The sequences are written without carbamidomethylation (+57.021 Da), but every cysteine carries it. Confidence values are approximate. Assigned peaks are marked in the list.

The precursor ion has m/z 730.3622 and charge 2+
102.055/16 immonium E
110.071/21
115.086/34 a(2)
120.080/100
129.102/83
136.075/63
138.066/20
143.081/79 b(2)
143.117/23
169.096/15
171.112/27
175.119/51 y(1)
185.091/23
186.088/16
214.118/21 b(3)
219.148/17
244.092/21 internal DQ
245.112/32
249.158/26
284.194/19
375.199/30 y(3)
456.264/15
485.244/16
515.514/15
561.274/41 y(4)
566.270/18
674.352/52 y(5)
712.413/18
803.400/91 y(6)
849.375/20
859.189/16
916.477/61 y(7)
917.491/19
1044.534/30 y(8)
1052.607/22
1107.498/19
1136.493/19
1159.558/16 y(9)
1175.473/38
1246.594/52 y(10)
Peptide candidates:
- AAASDQLEIWAER, very high
Molecular formula: C63H98N18O22
Error: -0.3 ppm
Intensity explained: 45%
Bonds covered: 10 of 12
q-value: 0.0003
Residues the ladder does not order: A11-E12

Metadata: The sample comes from Arabidopsis thaliana. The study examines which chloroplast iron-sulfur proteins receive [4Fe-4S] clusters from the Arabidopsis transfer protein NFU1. Sample conditions: material: seedlings; time: 14 days; extract: anti-GFP co-immunoprecipitate. Proteolytic enzyme: trypsin. Spectra from Q Exactive. Charge deconvolution was applied to those fragments whose charge was readable.